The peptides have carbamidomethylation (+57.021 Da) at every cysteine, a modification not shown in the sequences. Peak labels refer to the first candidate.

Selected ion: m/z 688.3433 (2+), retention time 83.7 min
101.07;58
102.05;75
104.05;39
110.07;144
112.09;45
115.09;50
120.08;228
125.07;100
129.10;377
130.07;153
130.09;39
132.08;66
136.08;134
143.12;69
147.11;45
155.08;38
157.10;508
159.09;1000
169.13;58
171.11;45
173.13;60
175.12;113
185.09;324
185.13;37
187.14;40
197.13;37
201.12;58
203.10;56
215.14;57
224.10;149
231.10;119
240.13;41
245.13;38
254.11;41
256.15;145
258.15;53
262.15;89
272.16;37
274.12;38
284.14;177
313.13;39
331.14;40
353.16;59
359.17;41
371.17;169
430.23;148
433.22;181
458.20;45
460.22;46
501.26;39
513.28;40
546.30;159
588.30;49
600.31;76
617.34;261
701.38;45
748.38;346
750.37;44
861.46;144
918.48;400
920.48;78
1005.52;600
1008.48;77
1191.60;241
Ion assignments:
* 104.05 = imm M
* 112.09 = imm R-NH3
* 143.12 = GL-CO internal
* 157.10 = a2
* 159.09 = imm W
* 171.11 = GL internal
* 175.12 = y1
* 185.09 = b2
* 185.13 = AL internal
* 240.13 = SGL-H2O internal
* 245.13 = y2-NH3
* 256.15 = PW-CO internal
* 258.15 = SGL internal
* 262.15 = y2
* 274.12 = WS internal
* 284.14 = PW internal
* 313.13 = WSG-H2O internal
* 331.14 = WSG internal
* 353.16 = b3-H2O
* 359.17 = y3-NH3
* 371.17 = b3
* 433.22 = y4
* 458.20 = b4
* 546.30 = y5
* 600.31 = y6-NH3
* 617.34 = y6
* 748.38 = y7
* 861.46 = y8
* 918.48 = y9
* 1005.52 = y10
* 1191.60 = y11
Best match: SPWSGLMALGNSR 99%
Molecular formula: C59H94N18O18S | Protein's organism: Homo sapiens | Measured neutral mass: 1374.672 Da

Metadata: Sample source (organism): Homo sapiens. Sample details: material: primary macrophages; treatment: uninfected; time: 6 h; extract: phosphopeptide enrichment (iron affinity); method: Q Exactive positive DDA top10 HCD, 110 min gradient. Spectra were acquired by HCD fragmentation.